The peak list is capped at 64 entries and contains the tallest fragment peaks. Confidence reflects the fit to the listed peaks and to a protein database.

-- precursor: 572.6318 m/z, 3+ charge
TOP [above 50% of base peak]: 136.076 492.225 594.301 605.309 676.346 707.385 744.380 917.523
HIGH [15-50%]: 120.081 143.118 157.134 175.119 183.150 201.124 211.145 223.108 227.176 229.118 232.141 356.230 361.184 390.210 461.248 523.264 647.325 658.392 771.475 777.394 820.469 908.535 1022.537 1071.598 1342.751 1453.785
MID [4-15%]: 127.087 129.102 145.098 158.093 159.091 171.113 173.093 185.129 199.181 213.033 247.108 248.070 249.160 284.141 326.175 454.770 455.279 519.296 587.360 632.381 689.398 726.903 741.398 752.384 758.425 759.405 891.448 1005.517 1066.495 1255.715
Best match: LAK(+43.01)YIGSYTALMEGR (0.85); alternatively another sequence or form (0.15)
Modifications: carbamylation on K3
Formula: C76H122N20O23S
Calculated monoisotopic mass: 1714.8712 Da
Error: +1.4 ppm
Intensity explained: 44%
Bond coverage: 12 of 14
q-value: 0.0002
Protein: Acetate kinase (ackA, A0ABD0BSG2)
Location: 310-324
Observed mass: 1714.874 Da
Residues whose order the peaks leave open: L1-A2, S7-Y8
Peak annotations: 136.076: immonium Y | 143.118: int(IG-CO) | 145.098: int(TA-CO) | 157.134: a2 | 158.093: y1-NH3 | 171.113: int(IG) | 173.093: int(TA) | 175.119: y1 | 185.129: b2 | 232.141: y2 | 356.230: b3 | 361.184: y3 | 461.248: b8-H2O^2 | 492.225: y4 | 519.296: b4 | 605.309: y5 | 632.381: b5 | 676.346: y6 | 689.398: b6 | 758.425: b7-H2O | 759.405: b7-NH3 | 777.394: y7 | 1022.537: b9-H2O | 1066.495: y10-H2O

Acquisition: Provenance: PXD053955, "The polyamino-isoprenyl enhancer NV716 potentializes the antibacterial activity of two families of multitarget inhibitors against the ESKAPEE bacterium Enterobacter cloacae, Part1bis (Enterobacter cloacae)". The biological material was derived from Enterobacter cloacae. The sample: strain: ATCC 23355; material: cell lysate; extract: streptavidin enrichment of click-labelled proteins. Digest: trypsin. The data come from Q Exactive Plus. These are deconvoluted peaks, so an ion of higher charge, the precursor included, can appear at its 1+ m/z.